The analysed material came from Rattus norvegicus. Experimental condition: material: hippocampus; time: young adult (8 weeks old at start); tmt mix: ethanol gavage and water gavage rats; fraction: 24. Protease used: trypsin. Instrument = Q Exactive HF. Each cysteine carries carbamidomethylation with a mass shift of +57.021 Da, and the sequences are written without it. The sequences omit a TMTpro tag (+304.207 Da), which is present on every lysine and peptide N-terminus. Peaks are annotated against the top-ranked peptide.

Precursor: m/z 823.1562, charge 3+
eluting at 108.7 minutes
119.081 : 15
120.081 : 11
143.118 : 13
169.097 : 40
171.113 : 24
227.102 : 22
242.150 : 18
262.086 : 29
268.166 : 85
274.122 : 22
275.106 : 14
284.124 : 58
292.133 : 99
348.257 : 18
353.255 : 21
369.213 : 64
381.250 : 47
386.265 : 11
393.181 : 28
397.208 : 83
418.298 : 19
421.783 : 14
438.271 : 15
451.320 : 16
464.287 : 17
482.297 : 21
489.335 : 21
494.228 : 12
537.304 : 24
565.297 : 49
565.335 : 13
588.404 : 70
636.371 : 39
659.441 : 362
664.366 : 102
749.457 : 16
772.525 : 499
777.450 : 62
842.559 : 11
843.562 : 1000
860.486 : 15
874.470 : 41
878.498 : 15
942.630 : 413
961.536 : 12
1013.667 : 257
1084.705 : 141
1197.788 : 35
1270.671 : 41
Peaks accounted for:
- 292.13: y2
- 393.18: y3
- 494.23: y4
- 874.47: y8
- 1270.67: y12
- 418.30: b1
- 489.34: b2
- 588.40: b3
- 659.44: b4
- 772.53: b5
- 843.56: b6
- 942.63: b7
- 1013.67: b8
- 1084.71: b9
- 1197.79: b10
- 274.12: y2-H2O
- 143.12: AV-CO internal
- 169.10: PA internal
- 171.11: AV internal
- 227.10: PE internal
- 242.15: AVA internal
- 262.09: TC internal
- 268.17: GLP internal
- 284.12: PEG internal
- 381.25: LPAV internal
- 397.21: IPEG internal
- 482.30: PAVIT internal
- 565.30: PEGLPA internal
Proposed peptides:
* IAVALAVAAIPEGLPAVITTCL, confident
Theoretical neutral mass: 2466.4456 Da
Share of listed intensity explained: 87%
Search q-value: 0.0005
Observed mass: 2466.447 Da
Cleavage: one end was not made by the enzyme